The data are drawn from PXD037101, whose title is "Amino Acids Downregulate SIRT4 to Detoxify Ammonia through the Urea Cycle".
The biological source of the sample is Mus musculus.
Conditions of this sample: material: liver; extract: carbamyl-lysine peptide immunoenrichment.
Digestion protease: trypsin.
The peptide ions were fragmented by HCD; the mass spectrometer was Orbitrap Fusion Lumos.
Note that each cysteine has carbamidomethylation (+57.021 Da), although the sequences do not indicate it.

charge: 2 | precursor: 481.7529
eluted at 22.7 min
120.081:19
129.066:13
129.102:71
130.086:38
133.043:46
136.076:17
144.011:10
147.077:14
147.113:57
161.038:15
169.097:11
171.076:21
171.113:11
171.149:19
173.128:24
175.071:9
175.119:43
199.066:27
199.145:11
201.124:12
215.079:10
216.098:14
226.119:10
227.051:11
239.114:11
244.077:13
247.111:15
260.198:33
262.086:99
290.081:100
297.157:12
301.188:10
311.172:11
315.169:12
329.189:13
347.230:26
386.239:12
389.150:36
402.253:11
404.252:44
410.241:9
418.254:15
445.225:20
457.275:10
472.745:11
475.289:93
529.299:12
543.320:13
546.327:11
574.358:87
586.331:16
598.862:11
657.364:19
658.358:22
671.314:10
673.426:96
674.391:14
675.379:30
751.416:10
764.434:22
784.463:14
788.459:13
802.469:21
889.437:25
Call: CEVVAGSLK
Assignment confidence: very strong
Not ruled out: none
Mass error: +1.0 ppm
Species: Mus musculus
Neutral mass: 961.491 Da
Order not shown by the fragments: none
Peak assignments: 147.113 = y1 | 260.198 = y2 | 347.230 = y3 | 404.252 = y4 | 475.289 = y5 | 574.358 = y6 | 673.426 = y7 | 802.469 = y8 | 290.081 = b2 | 389.150 = b3 | 129.102 = y1-H2O | 130.086 = y1-NH3 | 386.239 = y4-H2O | 457.275 = y5-H2O | 784.463 = y8-H2O | 133.043 = a1 | 262.086 = a2 | 472.745 = p-H2O²⁺ | 129.066 = int(AG) | 171.113 = int(VA) | 171.149 = int(VV-CO) | 173.128 = int(SL-CO) | 199.145 = int(VV) | 201.124 = int(SL) | 216.098 = int(AGS) | 315.169 = int(VAGS)